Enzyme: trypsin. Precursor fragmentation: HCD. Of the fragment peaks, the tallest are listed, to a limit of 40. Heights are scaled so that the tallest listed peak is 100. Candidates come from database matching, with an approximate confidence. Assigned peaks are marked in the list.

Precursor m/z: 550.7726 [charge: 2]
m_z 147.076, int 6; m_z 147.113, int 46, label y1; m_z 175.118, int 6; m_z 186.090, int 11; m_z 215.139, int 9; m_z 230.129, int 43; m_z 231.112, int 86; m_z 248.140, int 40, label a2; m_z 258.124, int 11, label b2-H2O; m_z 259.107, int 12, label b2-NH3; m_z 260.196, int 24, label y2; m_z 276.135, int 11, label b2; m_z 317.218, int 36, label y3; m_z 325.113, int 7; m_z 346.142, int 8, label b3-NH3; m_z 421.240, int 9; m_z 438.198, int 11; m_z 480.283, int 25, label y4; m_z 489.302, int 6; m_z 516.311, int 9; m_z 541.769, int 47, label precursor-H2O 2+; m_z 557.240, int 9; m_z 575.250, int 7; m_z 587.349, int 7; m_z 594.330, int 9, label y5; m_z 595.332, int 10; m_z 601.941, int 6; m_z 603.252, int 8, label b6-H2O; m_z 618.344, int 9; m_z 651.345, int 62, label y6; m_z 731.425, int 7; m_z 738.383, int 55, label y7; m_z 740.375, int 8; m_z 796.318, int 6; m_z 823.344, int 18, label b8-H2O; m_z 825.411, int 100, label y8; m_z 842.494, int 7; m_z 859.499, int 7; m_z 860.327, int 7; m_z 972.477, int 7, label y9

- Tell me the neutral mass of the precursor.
  Applying (m/z − 1.00728) × 2 yields 1099.531 Da.

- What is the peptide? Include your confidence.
  1. QFSSGNYGLK: 99%

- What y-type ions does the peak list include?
  y1, y2, y3, y4, y5, y6, y7, y8 and y9.

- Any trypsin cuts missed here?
  Zero missed sites.

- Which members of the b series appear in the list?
  b2.

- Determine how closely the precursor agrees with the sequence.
  Taking 550.7722 as the calculated m/z, the error equals +0.7 ppm.